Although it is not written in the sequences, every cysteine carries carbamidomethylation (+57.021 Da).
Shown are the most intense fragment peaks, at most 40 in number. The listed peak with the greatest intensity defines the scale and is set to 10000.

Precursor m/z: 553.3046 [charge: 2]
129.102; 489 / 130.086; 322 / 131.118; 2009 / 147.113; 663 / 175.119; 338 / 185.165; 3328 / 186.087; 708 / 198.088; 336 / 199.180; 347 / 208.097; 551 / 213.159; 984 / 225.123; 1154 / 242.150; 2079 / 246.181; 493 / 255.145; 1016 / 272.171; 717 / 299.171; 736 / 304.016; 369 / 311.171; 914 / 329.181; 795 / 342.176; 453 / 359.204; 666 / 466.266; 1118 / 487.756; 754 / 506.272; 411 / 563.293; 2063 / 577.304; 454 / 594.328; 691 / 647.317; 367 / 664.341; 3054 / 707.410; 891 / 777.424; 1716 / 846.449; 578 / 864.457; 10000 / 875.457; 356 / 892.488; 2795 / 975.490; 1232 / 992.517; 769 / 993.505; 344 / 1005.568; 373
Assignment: IQSLTGFSPR
Certainty: 0.99
Chemical formula: C49H80N14O15
Species: Helicobacter cinaedi
Observed mass: 1104.595 Da
Stretches of unproven order: none
Peaks accounted for: 175.12: y1+ +R; 272.17: y2+ +P; 359.20: y3+ +S; 506.27: y4+ +F; 563.29: y5+ +G; 664.34: y6+ +T; 777.42: y7+ +L; 864.46: y8+ +S; 992.52: y9+ +Q; 242.15: b2+ +IQ; 329.18: b3+ +S; 255.15: y2-NH3+; 342.18: y3-NH3+; 647.32: y6-NH3+; 846.45: y8-H2O+; 975.49: y9-NH3+; 487.76: y9-H2O++; 225.12: b2-NH3+; 311.17: b3-H2O+

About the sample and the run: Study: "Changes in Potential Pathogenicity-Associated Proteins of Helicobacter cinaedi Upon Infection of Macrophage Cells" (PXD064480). The sample was sourced from Helicobacter cinaedi CCUG 18818 = ATCC BAA-847. Proteins were subjected to digestion with trypsin. The instrument used was Q Exactive HF.